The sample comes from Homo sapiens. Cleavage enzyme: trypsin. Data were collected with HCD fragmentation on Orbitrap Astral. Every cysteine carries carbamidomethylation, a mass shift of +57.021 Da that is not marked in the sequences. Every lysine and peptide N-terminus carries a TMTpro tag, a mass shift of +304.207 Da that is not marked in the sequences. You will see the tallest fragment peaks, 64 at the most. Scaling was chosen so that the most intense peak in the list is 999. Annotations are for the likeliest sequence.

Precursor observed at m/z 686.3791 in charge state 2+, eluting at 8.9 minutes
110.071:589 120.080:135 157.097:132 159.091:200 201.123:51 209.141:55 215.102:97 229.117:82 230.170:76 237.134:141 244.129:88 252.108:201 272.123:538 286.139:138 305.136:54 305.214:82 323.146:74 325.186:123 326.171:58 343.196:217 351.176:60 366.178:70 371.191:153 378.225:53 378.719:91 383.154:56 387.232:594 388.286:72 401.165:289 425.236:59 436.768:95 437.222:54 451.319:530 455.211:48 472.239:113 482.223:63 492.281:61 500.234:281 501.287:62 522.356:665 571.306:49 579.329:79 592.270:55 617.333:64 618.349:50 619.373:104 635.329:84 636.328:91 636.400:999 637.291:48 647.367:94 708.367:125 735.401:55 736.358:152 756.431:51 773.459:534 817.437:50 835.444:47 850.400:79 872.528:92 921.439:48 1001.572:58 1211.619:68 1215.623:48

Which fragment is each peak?
636.400 is y3, 522.356 is y2, 272.123 is int GDV, 451.319 is y1, 736.358 is b4, 708.367 is a4, 619.373 is y3-NH3, 305.214 is whole tag, 850.400 is b5, 921.439 is b6, 637.291 is b3

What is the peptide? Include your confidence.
{"CGDVNAK": 0.85}

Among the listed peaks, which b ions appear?
b3, b4, b5 and b6.

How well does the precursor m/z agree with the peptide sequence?
The error is -2.7 ppm relative to the theoretical m/z of 686.3809.